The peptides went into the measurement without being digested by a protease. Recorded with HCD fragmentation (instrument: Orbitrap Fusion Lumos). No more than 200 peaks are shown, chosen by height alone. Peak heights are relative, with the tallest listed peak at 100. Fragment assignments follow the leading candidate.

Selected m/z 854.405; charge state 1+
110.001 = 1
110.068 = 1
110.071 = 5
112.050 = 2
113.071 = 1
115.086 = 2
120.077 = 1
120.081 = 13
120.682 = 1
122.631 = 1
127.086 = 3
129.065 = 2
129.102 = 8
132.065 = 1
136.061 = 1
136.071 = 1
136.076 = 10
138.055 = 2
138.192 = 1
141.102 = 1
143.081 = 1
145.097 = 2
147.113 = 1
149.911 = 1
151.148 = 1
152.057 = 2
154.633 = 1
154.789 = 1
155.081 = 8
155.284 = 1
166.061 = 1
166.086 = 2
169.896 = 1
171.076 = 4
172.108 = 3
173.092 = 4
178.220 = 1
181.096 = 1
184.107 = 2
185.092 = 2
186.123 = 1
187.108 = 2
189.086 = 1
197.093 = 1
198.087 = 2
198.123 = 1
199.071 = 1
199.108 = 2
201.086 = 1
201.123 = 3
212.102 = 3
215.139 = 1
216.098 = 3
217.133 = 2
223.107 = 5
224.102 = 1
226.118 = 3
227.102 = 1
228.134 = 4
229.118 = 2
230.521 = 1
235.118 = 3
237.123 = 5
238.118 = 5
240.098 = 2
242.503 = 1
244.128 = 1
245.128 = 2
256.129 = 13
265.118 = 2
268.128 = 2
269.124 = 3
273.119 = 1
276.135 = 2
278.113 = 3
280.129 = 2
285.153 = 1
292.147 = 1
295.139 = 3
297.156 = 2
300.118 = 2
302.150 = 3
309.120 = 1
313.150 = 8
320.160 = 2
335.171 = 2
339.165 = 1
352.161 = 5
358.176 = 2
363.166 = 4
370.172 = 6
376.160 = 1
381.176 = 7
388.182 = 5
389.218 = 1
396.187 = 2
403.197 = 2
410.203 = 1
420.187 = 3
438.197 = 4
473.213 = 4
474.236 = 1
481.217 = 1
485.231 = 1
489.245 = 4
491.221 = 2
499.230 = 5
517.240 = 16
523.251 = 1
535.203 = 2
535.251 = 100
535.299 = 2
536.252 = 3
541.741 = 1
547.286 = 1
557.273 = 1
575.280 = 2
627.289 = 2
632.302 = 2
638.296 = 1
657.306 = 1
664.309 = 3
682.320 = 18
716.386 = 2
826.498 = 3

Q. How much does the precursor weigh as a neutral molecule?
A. Neutral mass = 1 × (m/z − 1.00728) = 853.398 Da.

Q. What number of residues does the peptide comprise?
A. Residue count: 9.

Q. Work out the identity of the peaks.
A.
y1: 166.086
y2: 223.107
y3: 280.129
y4: 381.176
y5: 438.197
y6: 535.251
y7: 682.320
b2: 173.092
b3: 320.160
b5: 474.236
b6: 575.280
b7: 632.302
y4-H2O: 363.166
y5-H2O: 420.187
y6-H2O: 517.240
y7-H2O: 664.309
b6-H2O: 557.273
a2: 145.097
a6: 547.286
int. PG-CO: 127.086
int. PG: 155.081
int. GTG-H2O: 198.087
int. GTG: 216.098
int. FP-CO: 217.133
int. PGT-H2O: 238.118
int. FP: 245.128
int. PGT: 256.129
int. GTGG: 273.119
int. FPG: 302.150
int. PGTG: 313.150
int. PGTGG: 370.172
int. FPGT: 403.197
imm(F): 120.081
y6+i: 536.252

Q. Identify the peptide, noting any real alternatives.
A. TAFPGTGGF (confidence 0.99)

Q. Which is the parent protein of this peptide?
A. RNA-binding protein 14 (RBM14, Q96PK6), residues 173 to 181.

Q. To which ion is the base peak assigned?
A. mz=535.251; ion=y6; description=the last 6 residues (PGTGGF), charge 1+

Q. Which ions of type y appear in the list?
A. y1, y2, y3, y4, y5, y6 and y7.